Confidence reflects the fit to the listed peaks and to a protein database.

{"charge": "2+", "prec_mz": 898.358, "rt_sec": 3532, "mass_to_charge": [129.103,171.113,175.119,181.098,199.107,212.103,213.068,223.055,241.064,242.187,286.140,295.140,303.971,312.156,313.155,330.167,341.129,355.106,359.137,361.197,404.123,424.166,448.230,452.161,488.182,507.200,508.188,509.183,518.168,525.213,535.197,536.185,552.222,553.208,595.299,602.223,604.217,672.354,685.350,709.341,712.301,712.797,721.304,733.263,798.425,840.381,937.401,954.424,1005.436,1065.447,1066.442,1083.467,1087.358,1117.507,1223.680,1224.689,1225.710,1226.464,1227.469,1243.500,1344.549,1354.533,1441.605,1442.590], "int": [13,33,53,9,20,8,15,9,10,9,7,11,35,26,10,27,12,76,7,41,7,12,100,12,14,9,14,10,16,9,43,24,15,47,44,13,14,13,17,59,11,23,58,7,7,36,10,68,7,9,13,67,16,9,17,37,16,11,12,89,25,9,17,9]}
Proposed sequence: C(+39.99)PNPTC(+57.02)ENMNFSWR
How sure: more likely than not, 75%
Precursor neutral mass: 1794.701 Da
Matched peaks:
171.113: internal PT-CO
175.119: y1
181.098: internal PT-H2O
199.107: internal PT
212.103: internal PN
213.068: a2
223.055: b2-H2O
241.064: b2
341.129: internal PTC(+57.02)-H2O
355.106: b3
359.137: internal PTC(+57.02)
361.197: y2
404.123: internal C(+57.02)EN
424.166: a4
448.230: y3
452.161: b4
488.182: internal PTC(+57.02)E
507.200: internal NMNF
525.213: a5
535.197: b5-H2O
536.185: b5-NH3
553.208: b5
595.299: y4
602.223: internal PTC(+57.02)EN
709.341: y5
712.301: y11-H2O^2+
721.304: y11^2+
733.263: internal PTC(+57.02)ENM
840.381: y6
937.401: y7-NH3
954.424: y7
1065.447: y8-H2O
1066.442: y8-NH3
1083.467: y8
1087.358: b9
1226.464: y9-NH3
1227.469: y9-NH3 13C
1243.500: y9
1344.549: y10
1441.605: y11

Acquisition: Species sampled: Homo sapiens. The peptides come from proteins digested with trypsin. Spectra were acquired by HCD fragmentation; the instrument was Q Exactive HF.